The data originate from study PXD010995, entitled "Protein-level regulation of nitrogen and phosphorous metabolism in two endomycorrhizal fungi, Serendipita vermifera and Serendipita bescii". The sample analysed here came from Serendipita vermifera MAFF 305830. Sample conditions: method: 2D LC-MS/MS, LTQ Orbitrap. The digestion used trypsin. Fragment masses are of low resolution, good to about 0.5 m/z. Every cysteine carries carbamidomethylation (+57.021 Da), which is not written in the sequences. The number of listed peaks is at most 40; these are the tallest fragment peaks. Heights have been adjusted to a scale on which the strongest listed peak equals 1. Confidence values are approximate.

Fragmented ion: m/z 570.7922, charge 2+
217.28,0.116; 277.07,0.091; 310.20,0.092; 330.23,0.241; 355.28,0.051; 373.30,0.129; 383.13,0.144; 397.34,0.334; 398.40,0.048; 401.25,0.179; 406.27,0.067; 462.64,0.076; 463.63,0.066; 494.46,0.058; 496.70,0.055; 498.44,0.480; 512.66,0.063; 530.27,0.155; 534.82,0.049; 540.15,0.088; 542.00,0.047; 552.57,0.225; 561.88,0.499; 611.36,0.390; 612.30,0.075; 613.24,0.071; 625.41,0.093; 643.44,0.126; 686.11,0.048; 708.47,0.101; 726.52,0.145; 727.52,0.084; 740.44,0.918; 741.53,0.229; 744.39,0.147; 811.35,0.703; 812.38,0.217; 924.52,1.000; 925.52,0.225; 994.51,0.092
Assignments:
b2	217.28
y2	310.20
b3	330.23
a4	373.30
b4-H2O	383.13
y3	397.34
y3 isotope	398.40
b4	401.25
y7^2	406.27
y4	498.44
b5	530.27
parent-H2O^2	561.88
y5	611.36
y5 isotope	612.30
b6-H2O	625.41
b6	643.44
y6	740.44
y6 isotope	741.53
b7	744.39
y7	811.35
y7 isotope	812.38
y8	924.52
y8 isotope	925.52
b9	994.51
Possible peptides:
#1 TDLAELTSYK (almost certain, 99%)
Modifications: none | Explained intensity: 84% | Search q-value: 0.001 | Taxon: Serendipita vermifera | Stretches of unproven order: T1-D2